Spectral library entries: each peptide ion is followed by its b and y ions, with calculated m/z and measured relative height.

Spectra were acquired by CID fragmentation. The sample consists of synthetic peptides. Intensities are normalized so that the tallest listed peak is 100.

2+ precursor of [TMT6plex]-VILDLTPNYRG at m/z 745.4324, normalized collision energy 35
• 329.239 — 23 b(1)
• 395.204 — 2 y(3)
• 442.323 — 20 b(2)
• 509.247 — 1 y(4)
• 555.407 — 13 b(3)
• 606.299 — 17 y(5)
• 670.434 — 100 b(4)
• 707.347 — 42 y(6)
• 783.518 — 15 b(5)
• 820.431 — 99 y(7)
• 884.565 — 30 b(6)
• 935.458 — 21 y(8)
• 1048.542 — 25 y(9)
• 1095.661 — 4 b(8)
• 1161.626 — 34 y(10)
• 1258.724 — 1 b(9)

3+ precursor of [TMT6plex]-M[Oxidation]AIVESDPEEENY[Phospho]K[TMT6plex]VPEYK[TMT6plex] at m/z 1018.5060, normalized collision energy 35
• 376.276 — 6 y(1)
• 377.206 — 2 b(1)
• 448.243 — 2 b(2)
• 539.339 — 11 y(2)
• 561.327 — 4 b(3)
• 611.384 — 2 y(6)++
• 660.395 — 4 b(4)
• 732.899 — 4 y(7)++
• 765.434 — 48 y(4)
• 789.438 — 9 b(5)
• 864.503 — 7 y(5)
• 876.470 — 3 b(6)
• 918.963 — 3 y(10)++
• 983.484 — 20 y(11)++
• 991.497 — 100 b(7)
• 1032.011 — 96 y(12)++
• 1095.508 — 7 b(14)++
• 1133.040 — 4 y(14)++
• 1145.042 — 24 b(15)++
• 1217.592 — 3 b(9)
• 1221.761 — 1 y(6)
• 1247.096 — 7 y(16)++
• 1258.089 — 8 b(17)++
• 1303.638 — 2 y(17)++
• 1339.156 — 7 y(18)++
• 1346.635 — 3 b(10)
• 1464.790 — 1 y(7)
• 1475.677 — 1 b(11)

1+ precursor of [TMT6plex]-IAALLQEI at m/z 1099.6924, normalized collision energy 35
• 343.254 — 9 b(1)
• 414.291 — 20 b(2)
• 485.328 — 45 b(3)
• 598.413 — 77 b(4)
• 711.497 — 83 b(5)
• 757.445 — 3 y(7)
• 839.555 — 86 b(6)
• 968.598 — 100 b(7)

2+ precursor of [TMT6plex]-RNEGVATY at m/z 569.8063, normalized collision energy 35
• 182.081 — 15 y(1)
• 283.129 — 26 y(2)
• 343.693 — 13 b(4)++
• 354.166 — 5 y(3)
• 386.271 — 9 b(1)
• 393.227 — 33 b(5)++
• 428.746 — 70 b(6)++
• 453.234 — 4 y(4)
• 479.269 — 100 b(7)++
• 500.314 — 10 b(2)
• 510.256 — 6 y(5)
• 629.357 — 14 b(3)
• 639.298 — 1 y(6)
• 686.378 — 9 b(4)
• 753.341 — 2 y(7)
• 785.447 — 24 b(5)
• 856.484 — 39 b(6)
• 957.531 — 8 b(7)

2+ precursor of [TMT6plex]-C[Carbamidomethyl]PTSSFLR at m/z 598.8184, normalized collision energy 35
• 175.119 — 7 y(1)
• 288.203 — 1 y(2)
• 390.201 — 45 b(1)
• 435.271 — 11 y(3)
• 522.303 — 3 y(4)
• 588.301 — 5 b(3)
• 609.336 — 2 y(5)
• 675.333 — 7 b(4)
• 710.383 — 2 y(6)
• 762.365 — 15 b(5)
• 807.436 — 100 y(7)
• 909.434 — 31 b(6)
• 1022.518 — 23 b(7)

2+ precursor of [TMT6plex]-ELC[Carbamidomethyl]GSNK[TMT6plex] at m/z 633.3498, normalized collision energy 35
• 359.213 — 100 b(1)
• 376.276 — 69 y(1)
• 397.705 — 8 y(5)++
• 454.247 — 8 y(6)++
• 472.297 — 77 b(2)
• 490.319 — 31 y(2)
• 577.351 — 38 y(3)
• 689.349 — 15 b(4)
• 776.381 — 31 b(5)
• 794.403 — 100 y(5)
• 890.424 — 31 b(6)
• 907.487 — 100 y(6)

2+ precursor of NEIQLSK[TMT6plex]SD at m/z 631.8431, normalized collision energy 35
• 221.077 — 2 y(2)
• 244.093 — 22 b(2)
• 357.177 — 51 b(3)
• 389.729 — 1 y(5)++
• 453.758 — 6 y(6)++
• 485.235 — 24 b(4)
• 510.300 — 52 y(7)++
• 521.808 — 51 b(7)++
• 565.324 — 66 b(8)++
• 574.822 — 12 y(8)++
• 578.335 — 43 y(3)
• 598.320 — 71 b(5)
• 665.367 — 100 y(4)
• 685.352 — 19 b(6)
• 778.451 — 57 y(5)
• 906.509 — 66 y(6)
• 1019.593 — 21 y(7)
• 1042.609 — 3 b(7)

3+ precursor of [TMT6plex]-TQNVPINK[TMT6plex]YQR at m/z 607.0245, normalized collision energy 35
• 175.119 — 5 y(1)
• 303.178 — 5 y(2)
• 331.218 — 13 b(1)
• 412.253 — 10 y(4)++
• 459.276 — 23 b(2)
• 466.241 — 5 y(3)
• 469.274 — 12 y(5)++
• 525.817 — 3 y(6)++
• 573.319 — 92 b(3)
• 574.343 — 82 y(7)++
• 623.877 — 15 y(8)++
• 672.388 — 85 b(4)
• 677.416 — 48 b(8)++
• 680.899 — 20 y(9)++
• 744.928 — 53 y(10)++
• 758.948 — 40 b(9)++
• 769.441 — 3 b(5)
• 822.977 — 100 b(10)++
• 823.499 — 98 y(4)
• 882.525 — 7 b(6)
• 937.542 — 8 y(5)
• 996.568 — 3 b(7)
• 1050.626 — 2 y(6)
• 1147.678 — 48 y(7)

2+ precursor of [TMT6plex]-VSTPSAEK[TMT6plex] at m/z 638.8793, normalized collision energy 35
• 329.239 — 32 b(1)
• 376.276 — 33 y(1)
• 380.724 — 1 y(5)++
• 416.271 — 23 b(2)
• 431.248 — 1 y(6)++
• 474.764 — 1 y(7)++
• 505.318 — 12 y(2)
• 517.318 — 47 b(3)
• 576.355 — 14 y(3)
• 614.371 — 5 b(4)
• 663.387 — 7 y(4)
• 701.403 — 5 b(5)
• 760.440 — 100 y(5)
• 772.440 — 6 b(6)
• 861.488 — 20 y(6)
• 901.483 — 24 b(7)
• 948.520 — 65 y(7)

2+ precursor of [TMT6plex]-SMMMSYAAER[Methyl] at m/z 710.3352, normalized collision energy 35
• 317.202 — 28 b(1)
• 318.177 — 5 y(2)
• 389.214 — 5 y(3)
• 421.197 — 2 y(7)++
• 448.243 — 34 b(2)
• 460.251 — 7 y(4)
• 552.238 — 4 y(9)++
• 579.283 — 55 b(3)
• 623.315 — 14 y(5)
• 797.356 — 35 b(5)
• 841.387 — 44 y(7)
• 960.419 — 33 b(6)
• 972.428 — 37 y(8)
• 1031.456 — 47 b(7)
• 1102.493 — 47 b(8)
• 1103.468 — 68 y(9)
• 1231.536 — 100 b(9)

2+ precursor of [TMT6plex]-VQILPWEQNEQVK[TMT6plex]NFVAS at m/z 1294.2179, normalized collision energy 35
• 457.297 — 20 b(2)
• 570.381 — 51 b(3)
• 683.465 — 69 b(4)
• 746.901 — 2 y(11)++
• 894.525 — 16 y(6)
• 904.462 — 2 y(13)++
• 952.989 — 4 y(14)++
• 966.597 — 6 b(6)
• 993.593 — 10 y(7)
• 1026.088 — 37 b(13)++
• 1066.073 — 4 y(16)++
• 1083.110 — 37 b(14)++
• 1095.640 — 10 b(7)
• 1121.652 — 10 y(8)
• 1156.644 — 55 b(15)++
• 1206.178 — 100 b(16)++
• 1223.699 — 8 b(8)
• 1241.697 — 67 b(17)++
• 1250.694 — 16 y(9)
• 1337.741 — 4 b(9)
• 1364.737 — 8 y(10)
• 1466.784 — 8 b(10)
• 1492.796 — 8 y(11)
• 1594.843 — 8 b(11)
• 1621.838 — 8 y(12)
• 1693.911 — 8 b(12)
• 1807.918 — 4 y(13)
• 1904.970 — 63 y(14)

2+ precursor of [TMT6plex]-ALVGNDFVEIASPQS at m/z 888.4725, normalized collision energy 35
• 301.207 — 1 b(1)
• 331.161 — 47 y(3)
• 414.291 — 3 b(2)
• 418.193 — 31 y(4)
• 489.230 — 10 y(5)
• 513.360 — 5 b(3)
• 602.314 — 10 y(6)
• 684.424 — 3 b(5)
• 731.357 — 13 y(7)
• 799.451 — 5 b(6)
• 830.425 — 3 y(8)
• 946.520 — 4 b(7)
• 977.494 — 1 y(9)
• 1045.588 — 23 b(8)
• 1092.521 — 1 y(10)
• 1174.631 — 24 b(9)
• 1263.585 — 4 y(12)
• 1287.715 — 44 b(10)
• 1358.752 — 65 b(11)
• 1362.654 — 2 y(13)
• 1445.784 — 100 b(12)
• 1475.738 — 2 y(14)

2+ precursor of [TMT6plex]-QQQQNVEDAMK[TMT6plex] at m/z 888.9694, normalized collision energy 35
• 358.229 — 19 b(1)
• 376.276 — 26 y(1)
• 486.287 — 10 b(2)
• 507.316 — 13 y(2)
• 518.271 — 3 y(7)++
• 578.353 — 100 y(3)
• 582.300 — 3 y(8)++
• 614.346 — 20 b(3)
• 646.329 — 2 y(9)++
• 693.380 — 15 y(4)
• 742.405 — 25 b(4)
• 822.423 — 20 y(5)
• 856.447 — 53 b(5)
• 921.491 — 9 y(6)
• 955.516 — 9 b(6)
• 1035.534 — 13 y(7)
• 1084.558 — 17 b(7)
• 1163.593 — 8 y(8)
• 1199.585 — 86 b(8)
• 1270.623 — 11 b(9)
• 1291.651 — 8 y(9)
• 1401.663 — 13 b(10)
• 1419.710 — 15 y(10)

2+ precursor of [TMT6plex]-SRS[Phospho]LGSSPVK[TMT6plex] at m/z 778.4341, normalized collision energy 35
• 317.202 — 2 b(1)
• 373.734 — 1 y(5)++
• 376.276 — 22 y(1)
• 402.245 — 1 y(6)++
• 473.303 — 11 b(2)
• 475.344 — 3 y(2)
• 541.266 — 2 b(8)++
• 542.286 — 12 y(8)++
• 572.397 — 29 y(3)
• 590.800 — 6 b(9)++
• 620.337 — 3 y(9)++
• 640.302 — 1 b(3)
• 659.429 — 18 y(4)
• 746.461 — 100 y(5)
• 753.386 — 6 b(4)
• 803.482 — 11 y(6)
• 810.407 — 3 b(5)
• 897.439 — 2 b(6)
• 916.567 — 13 y(7)
• 984.471 — 3 b(7)
• 1081.524 — 2 b(8)
• 1083.565 — 6 y(8)
• 1180.593 — 10 b(9)
• 1239.666 — 1 y(9)